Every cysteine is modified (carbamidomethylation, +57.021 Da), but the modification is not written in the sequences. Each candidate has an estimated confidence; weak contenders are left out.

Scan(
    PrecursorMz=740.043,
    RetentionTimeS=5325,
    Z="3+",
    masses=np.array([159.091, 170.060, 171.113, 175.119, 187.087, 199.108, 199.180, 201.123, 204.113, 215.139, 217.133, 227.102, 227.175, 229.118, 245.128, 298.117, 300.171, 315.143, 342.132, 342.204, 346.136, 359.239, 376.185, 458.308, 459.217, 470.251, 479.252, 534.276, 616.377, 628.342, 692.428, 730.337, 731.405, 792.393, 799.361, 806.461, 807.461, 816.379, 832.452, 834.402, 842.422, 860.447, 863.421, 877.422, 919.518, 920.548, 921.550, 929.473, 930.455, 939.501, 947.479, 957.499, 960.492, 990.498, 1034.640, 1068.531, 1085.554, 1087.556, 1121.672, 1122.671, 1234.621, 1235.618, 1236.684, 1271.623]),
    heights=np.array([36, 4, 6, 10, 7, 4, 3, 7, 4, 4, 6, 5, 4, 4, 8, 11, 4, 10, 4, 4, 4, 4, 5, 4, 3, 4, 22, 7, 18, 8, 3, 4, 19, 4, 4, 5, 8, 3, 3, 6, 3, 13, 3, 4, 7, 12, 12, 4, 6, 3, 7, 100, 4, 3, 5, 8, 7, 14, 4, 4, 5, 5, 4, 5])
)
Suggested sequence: SSNGLFDLLWQPEDGTVALR
Estimated confidence: 0.99
Could also be: n/a
Theoretical neutral mass: 2217.1066 Da
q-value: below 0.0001
Protein: Fascin-like domain-containing protein (100120455, A0A7M7G902)
Protein's organism: Nasonia vitripennis
Measured neutral mass: 2217.107 Da
Order not shown by the fragments: S1-G4, F6-L8, G15-T16, A18-L19
Ion assignments:
- 159.091: imm. W
- 171.113: internal GL
- 175.119: y1
- 199.108: internal PE-CO
- 199.180: internal LL-CO
- 201.123: internal TV
- 227.102: internal PE
- 227.175: internal LL
- 229.118: internal DL
- 300.171: internal LW
- 315.143: internal WQ
- 342.204: internal DLL
- 346.136: b4
- 359.239: y3
- 376.185: internal LFD
- 458.308: y4
- 459.217: b5
- 470.251: y9-H2O^2
- 479.252: y9^2
- 534.276: y10-H2O^2
- 616.377: y6
- 731.405: y7
- 816.379: b8-H2O
- 834.402: b8
- 860.447: y8
- 929.473: b9-H2O
- 930.455: b9-NH3
- 947.479: b9
- 957.499: y9
- 1068.531: y10-NH3
- 1085.554: y10
- 1271.623: y11

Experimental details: The specimen is from Nasonia vitripennis. Digestion was done with trypsin. Analysis was carried out on Q Exactive HF.